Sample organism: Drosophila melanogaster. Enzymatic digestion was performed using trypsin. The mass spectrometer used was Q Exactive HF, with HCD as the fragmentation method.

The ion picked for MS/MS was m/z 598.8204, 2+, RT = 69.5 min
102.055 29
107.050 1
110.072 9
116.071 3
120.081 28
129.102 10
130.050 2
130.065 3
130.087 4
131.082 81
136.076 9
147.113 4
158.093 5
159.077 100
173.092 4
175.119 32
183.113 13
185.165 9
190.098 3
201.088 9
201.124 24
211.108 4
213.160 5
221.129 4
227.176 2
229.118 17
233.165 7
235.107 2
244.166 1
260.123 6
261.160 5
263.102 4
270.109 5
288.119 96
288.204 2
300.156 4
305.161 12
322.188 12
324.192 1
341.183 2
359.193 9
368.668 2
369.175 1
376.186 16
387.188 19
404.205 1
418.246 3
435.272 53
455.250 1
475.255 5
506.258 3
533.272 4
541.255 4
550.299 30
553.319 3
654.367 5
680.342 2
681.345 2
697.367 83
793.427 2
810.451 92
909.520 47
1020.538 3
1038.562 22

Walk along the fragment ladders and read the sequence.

The precursor has m/z 598.8204 and charge 2+, which gives a neutral mass of 1195.626 Da.

y ions read from the C-terminal end; the starting point is water plus a proton (19.018):
y1 175.119: +156.101 = R
y2 322.188: +147.069 = F
y3 435.272: +113.084 = L/I
y4 550.299: +115.027 = D
y5 697.367: +147.068 = F
y6 810.451: +113.084 = L/I
y7 909.520: +99.069 = V
y8 1038.562: +129.042 = E
The gap from the last y ion to the whole peptide (MH+) is 158.07, which corresponds to possibly A + S, or G + T

In the b series, reading runs from the N-terminus and begins at a proton (1.007):
b2 159.077: +158.070 = possibly A + S, or G + T
b3 288.119: +129.042 = E
b4 387.188: +99.069 = V

The steps fix <gap 158.070>EVLFDLFR, where a mass stands for residues that they leave open. Read L as L or I.

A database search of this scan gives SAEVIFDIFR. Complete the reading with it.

SA accounts for the 158.070 gap (calc. 158.069).
Total: 1195.624 Da calculated, 1195.626 Da from the precursor.

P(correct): 0.99
Peak labels: 175.119 -> y1 | 322.188 -> y2 | 435.272 -> y3 | 550.299 -> y4 | 697.367 -> y5 | 810.451 -> y6 | 909.520 -> y7 | 1038.562 -> y8 | 159.077 -> b2 | 288.119 -> b3 | 387.188 -> b4 | 158.093 -> y1-NH3 | 305.161 -> y2-NH3 | 418.246 -> y3-NH3 | 533.272 -> y4-NH3 | 680.342 -> y5-NH3 | 793.427 -> y6-NH3 | 270.109 -> b3-H2O | 369.175 -> b4-H2O | 131.082 -> a2 | 260.123 -> a3 | 359.193 -> a4 | 173.092 -> internal AE-CO | 185.165 -> internal VI-CO | 201.088 -> internal AE | 201.124 -> internal EV-CO | 211.108 -> internal EV-H2O | 213.160 -> internal VI | 229.118 -> internal EV | 233.165 -> internal IF-CO | 235.107 -> internal FD-CO | 261.160 -> internal IF | 263.102 -> internal FD | 300.156 -> internal AEV | 376.186 -> internal IFD | 475.255 -> internal VIFD | 102.055 -> imm. E | 120.081 -> imm. F